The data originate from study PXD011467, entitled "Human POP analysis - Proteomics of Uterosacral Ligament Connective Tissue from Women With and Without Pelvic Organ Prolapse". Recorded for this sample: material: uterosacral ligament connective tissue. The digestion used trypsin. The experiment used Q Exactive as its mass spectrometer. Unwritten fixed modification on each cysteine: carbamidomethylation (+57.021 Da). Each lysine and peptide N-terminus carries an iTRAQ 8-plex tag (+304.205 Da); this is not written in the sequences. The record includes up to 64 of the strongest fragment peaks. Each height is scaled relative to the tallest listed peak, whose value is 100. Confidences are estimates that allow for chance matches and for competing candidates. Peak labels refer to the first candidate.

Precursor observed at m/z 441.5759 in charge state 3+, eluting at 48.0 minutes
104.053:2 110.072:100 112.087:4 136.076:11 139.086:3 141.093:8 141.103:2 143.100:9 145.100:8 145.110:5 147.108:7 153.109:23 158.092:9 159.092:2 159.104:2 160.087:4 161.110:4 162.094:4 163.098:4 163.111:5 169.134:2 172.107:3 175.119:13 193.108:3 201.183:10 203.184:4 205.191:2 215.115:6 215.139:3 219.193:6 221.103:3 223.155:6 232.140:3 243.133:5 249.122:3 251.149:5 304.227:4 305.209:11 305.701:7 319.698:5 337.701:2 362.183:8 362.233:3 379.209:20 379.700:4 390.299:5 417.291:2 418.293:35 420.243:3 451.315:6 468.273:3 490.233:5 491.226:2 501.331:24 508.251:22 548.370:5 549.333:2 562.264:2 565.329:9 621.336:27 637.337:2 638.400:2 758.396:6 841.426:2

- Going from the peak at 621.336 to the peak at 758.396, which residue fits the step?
  Spacing 137.060 -> histidine (H), residue mass 137.059.

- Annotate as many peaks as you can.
  y(1) +R: 175.119
y(2) +G: 232.140
y(3) +F: 379.209
y(4) +E: 508.251
y(5) +L: 621.336
y(6) +H: 758.396
y(6)²⁺: 379.700
b(1) +L: 418.293
b(2) +M[Oxidation]: 565.329
y(1)-NH3: 158.092
y(2)-NH3: 215.115
y(3)-NH3: 362.183
y(4)-NH3: 491.226
y(7)-CH4SO: 841.426
b(2)-CH4SO: 501.331
a(1): 390.299
p-CH4SO³⁺: 420.243
internal LE-CO: 215.139
internal HL-CO: 223.155
internal LE: 243.133
internal HL: 251.149
imm(M): 104.053
imm(H): 110.072
imm(R-NH3): 112.087

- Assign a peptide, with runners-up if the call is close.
  LM[Oxidation]HLEFGR
Estimated confidence: confident

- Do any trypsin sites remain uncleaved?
  The peptide contains none.

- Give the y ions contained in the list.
  y1, y2, y3, y4, y5 and y6.

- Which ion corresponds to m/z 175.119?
  m/z 175.119 represents y(1), namely the last residue (R), charge 1+.